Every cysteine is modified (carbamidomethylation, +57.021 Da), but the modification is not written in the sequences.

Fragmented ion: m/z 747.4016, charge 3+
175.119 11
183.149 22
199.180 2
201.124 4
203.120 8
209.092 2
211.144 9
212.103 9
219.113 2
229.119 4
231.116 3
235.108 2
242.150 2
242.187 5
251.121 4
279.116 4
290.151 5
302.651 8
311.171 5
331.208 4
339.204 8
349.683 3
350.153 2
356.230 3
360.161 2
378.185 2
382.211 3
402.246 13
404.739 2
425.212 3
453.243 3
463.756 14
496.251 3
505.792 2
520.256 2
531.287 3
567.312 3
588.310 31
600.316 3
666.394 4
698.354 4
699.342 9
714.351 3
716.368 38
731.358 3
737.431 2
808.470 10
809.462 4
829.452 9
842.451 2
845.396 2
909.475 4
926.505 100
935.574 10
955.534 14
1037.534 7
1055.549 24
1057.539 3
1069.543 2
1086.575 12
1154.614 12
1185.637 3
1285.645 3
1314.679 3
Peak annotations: 175.119 (y1+ +R), 331.208 (y3+ +GV), 402.246 (y4+ +A), 531.287 (y5+ +E), 588.310 (y6+ +G), 716.368 (y7+ +Q), 829.452 (y8+ +I), 926.505 (y9+ +P), 463.756 (y9++), 1055.549 (y10+ +E), 1154.614 (y11+ +V), 1285.645 (y12+ +M), 242.187 (b2+ +LK), 356.230 (b3+ +N), 666.394 (b6+ +PNV), 737.431 (b7+ +A), 808.470 (b8+ +A), 404.739 (b8++), 955.534 (b9+ +F), 1086.575 (b10+ +M), 1185.637 (b11+ +V), 1314.679 (b12+ +E), 698.354 (y7-H2O+), 699.342 (y7-NH3+), 349.683 (y7-H2O++), 909.475 (y9-NH3+), 1037.534 (y10-H2O+), 339.204 (b3-NH3+), 1069.543 (b10-NH3+), 183.149 (PI-CO internal), 201.124 (VE-CO internal), 203.120 (MV-CO internal), 211.144 (PI internal), 212.103 (NP internal), 219.113 (AF internal), 229.119 (VE internal), 231.116 (MV internal), 242.150 (IQ internal), 251.121 (FM-CO internal), 279.116 (FM internal), 290.151 (AAF internal), 311.171 (PNV internal), 350.153 (AFM internal), 360.161 (MVE internal), 378.185 (FMV internal), 382.211 (PNVA internal), 425.212 (NPNV internal), 453.243 (PNVAA internal), 600.316 (PNVAAF internal)
Best match: LKNPNVAAFMVEPIQGEAGVR [99%]
Monoisotopic mass: 2239.1783 Da
Mass error: +2.1 ppm
Intensity explained: 90%
From protein: Ornithine aminotransferase (EmuJ_001032200, U6I0U1)
Species: Echinococcus multilocularis
Neutral mass: 2239.183 Da

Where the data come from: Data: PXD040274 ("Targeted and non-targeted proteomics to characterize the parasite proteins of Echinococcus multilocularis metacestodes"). In terms of species, the sample is from Echinococcus multilocularis. Conditions of this sample: material: metacestode vesicle tissue; method: nanoLC C18, Q Exactive, data-dependent label-free. Cleaved with trypsin. Fragmented by HCD.